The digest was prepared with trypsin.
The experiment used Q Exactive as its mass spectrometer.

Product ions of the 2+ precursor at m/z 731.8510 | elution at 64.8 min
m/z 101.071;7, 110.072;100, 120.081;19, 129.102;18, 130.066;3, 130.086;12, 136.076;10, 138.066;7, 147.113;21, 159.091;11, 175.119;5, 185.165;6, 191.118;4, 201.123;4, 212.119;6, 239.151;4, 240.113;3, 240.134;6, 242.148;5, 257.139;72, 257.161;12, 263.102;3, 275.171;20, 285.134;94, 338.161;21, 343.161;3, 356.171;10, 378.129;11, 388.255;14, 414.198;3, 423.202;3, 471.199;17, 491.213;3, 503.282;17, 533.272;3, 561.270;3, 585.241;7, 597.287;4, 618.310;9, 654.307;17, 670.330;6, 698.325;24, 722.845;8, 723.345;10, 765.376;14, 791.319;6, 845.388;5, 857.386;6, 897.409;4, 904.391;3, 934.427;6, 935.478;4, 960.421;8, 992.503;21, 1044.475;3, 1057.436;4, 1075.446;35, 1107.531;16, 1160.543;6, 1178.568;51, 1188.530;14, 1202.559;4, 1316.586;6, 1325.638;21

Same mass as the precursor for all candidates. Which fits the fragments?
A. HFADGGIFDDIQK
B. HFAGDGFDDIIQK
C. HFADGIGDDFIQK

A, peptide HFADGGIFDDIQK. Tally of matched b and y ions: 22 for A, 13 for B and 16 for C.

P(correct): 99%
Peak identities: 101.07 (immonium Q); 110.07 (immonium H); 120.08 (immonium F); 129.10 (y1-H2O); 130.09 (y1-NH3); 147.11 (y1); 242.15 (IQ internal); 257.14 (a2); 257.16 (y2-H2O); 263.10 (FD internal); 275.17 (y2); 285.13 (b2); 338.16 (b3-H2O); 343.16 (DGGI internal); 356.17 (b3); 378.13 (FDD internal); 388.26 (y3); 414.20 (b8-H2O(2+)); 423.20 (b8(2+)); 471.20 (b4); 491.21 (IFDD internal); 503.28 (y4); 585.24 (b6); 618.31 (y5); 670.33 (a7); 698.33 (b7); 722.85 (p-H2O(2+)); 723.35 (p-H2O(2+) isotope); 765.38 (y6); 845.39 (b8); 935.48 (y8); 960.42 (b9); 992.50 (y9); 1057.44 (b10-H2O); 1075.45 (b10); 1107.53 (y10); 1160.54 (a11); 1178.57 (y11); 1188.53 (b11); 1316.59 (b12); 1325.64 (y12)